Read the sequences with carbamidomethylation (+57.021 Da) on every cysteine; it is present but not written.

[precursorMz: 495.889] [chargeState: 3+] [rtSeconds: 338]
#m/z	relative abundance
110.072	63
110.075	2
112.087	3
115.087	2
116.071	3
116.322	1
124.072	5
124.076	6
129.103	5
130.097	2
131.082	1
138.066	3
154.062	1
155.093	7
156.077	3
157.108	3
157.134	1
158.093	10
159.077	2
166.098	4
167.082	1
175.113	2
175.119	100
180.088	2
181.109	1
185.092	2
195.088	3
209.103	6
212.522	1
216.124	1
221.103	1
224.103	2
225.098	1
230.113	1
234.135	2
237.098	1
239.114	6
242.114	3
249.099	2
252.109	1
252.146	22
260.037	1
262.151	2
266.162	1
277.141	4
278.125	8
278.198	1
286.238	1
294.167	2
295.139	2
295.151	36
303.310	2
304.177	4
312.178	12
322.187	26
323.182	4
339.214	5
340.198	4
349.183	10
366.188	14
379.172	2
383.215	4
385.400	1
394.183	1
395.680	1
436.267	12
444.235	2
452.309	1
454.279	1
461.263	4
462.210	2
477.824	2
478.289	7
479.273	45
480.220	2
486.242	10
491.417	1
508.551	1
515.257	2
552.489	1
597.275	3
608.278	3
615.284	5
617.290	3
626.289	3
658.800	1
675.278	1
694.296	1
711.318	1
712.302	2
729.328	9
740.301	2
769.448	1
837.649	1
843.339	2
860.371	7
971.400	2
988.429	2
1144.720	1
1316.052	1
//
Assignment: HTGTTQMNEHSSR (0.99)
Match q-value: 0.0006; From protein: Kinesin-like protein KIF27 (Kif27, Q7M6Z4); Residues: 194-206; Residues whose order the peaks leave open: H1-T2, G3-T5
Peak labels: 175.119 [y1]; 110.072 [imm. H]; 486.242 [y4]; 349.183 [y3]; 158.093 [y1-17]; 729.328 [y6]; 278.125 [b3-18]; 860.371 [y7]; 239.114 [b2]; 615.284 [y5]; 608.278 [b6-18]; 112.087 [imm. R-17]; 597.275 [y5-18]; 157.108 [y1-18]; 626.289 [b6]; 480.220 [b5-18]; 988.429 [y8]; 159.077 [int. TG]; 971.400 [y8-17]; 379.172 [b7^2+]; 262.151 [y2]; 843.339 [y7-17]; 712.302 [y6-17]; 740.301 [b7-17]; 230.113 [int. TQ]; 711.318 [y6-18]; 221.103 [b2-18]; 225.098 [int. HS]; 131.082 [int. TG-28]

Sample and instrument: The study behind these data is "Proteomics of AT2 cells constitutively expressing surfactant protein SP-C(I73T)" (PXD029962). Taxonomy: Mus musculus. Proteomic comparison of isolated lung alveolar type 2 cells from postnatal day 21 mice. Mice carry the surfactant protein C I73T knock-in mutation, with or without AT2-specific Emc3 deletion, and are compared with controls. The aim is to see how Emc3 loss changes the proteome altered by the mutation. Sample conditions: strain: C57BL/6J; material: isolated lung alveolar type 2 cells; genotype: wild type (WT/CreERT). The digestion used trypsin. How were the spectra acquired? On Q Exactive HF, using HCD.